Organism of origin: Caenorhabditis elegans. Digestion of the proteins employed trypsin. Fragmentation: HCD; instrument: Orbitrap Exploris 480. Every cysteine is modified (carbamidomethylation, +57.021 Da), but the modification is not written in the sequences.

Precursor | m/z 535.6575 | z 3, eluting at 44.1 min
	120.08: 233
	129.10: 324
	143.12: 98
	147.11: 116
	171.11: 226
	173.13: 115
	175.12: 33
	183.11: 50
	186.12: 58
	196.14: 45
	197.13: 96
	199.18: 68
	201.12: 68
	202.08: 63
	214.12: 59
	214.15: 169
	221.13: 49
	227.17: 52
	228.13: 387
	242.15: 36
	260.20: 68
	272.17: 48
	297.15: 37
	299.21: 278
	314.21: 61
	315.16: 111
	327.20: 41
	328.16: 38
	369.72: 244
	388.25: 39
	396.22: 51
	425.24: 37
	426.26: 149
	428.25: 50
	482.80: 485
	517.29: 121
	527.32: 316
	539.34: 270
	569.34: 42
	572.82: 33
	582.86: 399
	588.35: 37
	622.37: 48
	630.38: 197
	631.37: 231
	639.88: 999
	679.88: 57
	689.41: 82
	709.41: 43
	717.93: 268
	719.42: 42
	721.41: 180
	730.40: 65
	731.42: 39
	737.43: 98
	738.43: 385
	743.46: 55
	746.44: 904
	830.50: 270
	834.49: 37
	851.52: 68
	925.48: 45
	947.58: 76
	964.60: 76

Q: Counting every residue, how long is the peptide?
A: Length: 15 residues.

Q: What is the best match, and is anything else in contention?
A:
1. LGGVNSILLPNVRPR - 0.99

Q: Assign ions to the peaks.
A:
175.12 y1
272.17 y2
738.43 y6
369.72 y6^2
426.26 y7^2
964.60 y8
482.80 y8^2
539.34 y9^2
582.86 y10^2
639.88 y11^2
689.41 y12^2
717.93 y13^2
746.44 y14^2
171.11 b2
228.13 b3
327.20 b4
721.41 y6-NH3
834.49 y7-NH3
947.58 y8-NH3
631.37 y11-NH3^2
709.41 y13-NH3^2
143.12 a2
299.21 a4
173.13 int SI-CO
183.11 int SI-H2O
186.12 int VN-CO
199.18 int IL-CO
201.12 int SI
202.08 int NS
214.12 int VN
227.17 int IL
297.15 int NSI-H2O
314.21 int SIL
315.16 int NSI
328.16 int GGVN
428.25 int NSIL

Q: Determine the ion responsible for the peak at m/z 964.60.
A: m/z 964.60 corresponds to y8, i.e. the last 8 residues (LLPNVRPR), charge 1+.

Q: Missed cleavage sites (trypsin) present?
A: Missed sites: 0.